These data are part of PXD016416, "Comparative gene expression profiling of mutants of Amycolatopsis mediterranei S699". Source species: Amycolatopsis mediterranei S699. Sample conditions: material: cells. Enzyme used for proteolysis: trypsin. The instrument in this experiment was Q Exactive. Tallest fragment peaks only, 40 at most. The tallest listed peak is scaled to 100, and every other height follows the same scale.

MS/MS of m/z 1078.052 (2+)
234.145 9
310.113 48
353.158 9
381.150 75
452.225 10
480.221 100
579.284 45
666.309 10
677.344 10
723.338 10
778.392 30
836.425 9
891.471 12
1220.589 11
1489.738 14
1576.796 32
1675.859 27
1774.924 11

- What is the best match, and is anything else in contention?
  DGHAVVSGLVDDVITSENLSK (confident)

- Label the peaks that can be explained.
  234.145 y2; 677.344 y6; 778.392 y7; 891.471 y8; 1220.589 y11; 1576.796 y15; 1675.859 y16; 1774.924 y17; 310.113 b3; 381.150 b4; 480.221 b5; 579.284 b6; 666.309 b7; 723.338 b8; 836.425 b9; 452.225 a5

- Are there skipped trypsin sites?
  No, none.

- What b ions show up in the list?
  b3, b4, b5, b6, b7, b8 and b9.

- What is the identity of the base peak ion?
  Peak m/z 480.221 -> b5: the first 5 residues (DGHAV), charge 1+.